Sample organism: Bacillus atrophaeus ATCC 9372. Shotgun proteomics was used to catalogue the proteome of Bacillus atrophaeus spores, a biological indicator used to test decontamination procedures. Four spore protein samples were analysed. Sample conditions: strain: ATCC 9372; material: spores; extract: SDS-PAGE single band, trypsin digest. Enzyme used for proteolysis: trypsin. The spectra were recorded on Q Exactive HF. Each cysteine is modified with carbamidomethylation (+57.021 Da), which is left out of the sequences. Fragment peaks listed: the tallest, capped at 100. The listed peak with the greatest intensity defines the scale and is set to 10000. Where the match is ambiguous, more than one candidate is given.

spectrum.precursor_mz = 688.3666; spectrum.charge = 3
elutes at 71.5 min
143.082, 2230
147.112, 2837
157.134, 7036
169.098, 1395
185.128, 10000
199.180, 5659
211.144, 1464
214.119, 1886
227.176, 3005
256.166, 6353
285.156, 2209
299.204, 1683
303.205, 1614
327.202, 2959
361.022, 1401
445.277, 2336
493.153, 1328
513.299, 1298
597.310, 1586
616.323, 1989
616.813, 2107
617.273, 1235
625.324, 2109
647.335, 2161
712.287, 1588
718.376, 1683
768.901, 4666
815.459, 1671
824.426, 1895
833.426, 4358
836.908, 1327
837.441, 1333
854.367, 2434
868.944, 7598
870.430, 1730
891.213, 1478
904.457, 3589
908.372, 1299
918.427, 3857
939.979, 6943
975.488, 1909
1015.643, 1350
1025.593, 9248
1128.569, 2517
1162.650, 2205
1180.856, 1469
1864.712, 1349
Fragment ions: 147.11 = y1, 303.21 = y3, 445.28 = y5, 815.46 = y9, 1025.59 = y11, 513.30 = y11^2+, 1162.65 = y12, 718.38 = y15^2+, 768.90 = y16^2+, 833.43 = y17^2+, 868.94 = y18^2+, 904.46 = y19^2+, 939.98 = y20^2+, 975.49 = y21^2+, 185.13 = b2, 256.17 = b3, 327.20 = b4, 824.43 = y17-18^2+, 157.13 = a2, 299.20 = a4, 143.08 = internal AA, 211.14 = internal PL, 214.12 = internal AAA, 285.16 = internal AAAA
Interpretation: LAAAAETGSEHPLGEAIAAGVK
Match confidence: high
Close rivals: nothing close
Formula: C89H147N25O31 | Intensity explained: 66% | Taxon: Bacillus atrophaeus | Stretches of unproven order: G8-E10, P12-L13, G14-I17, G20-V21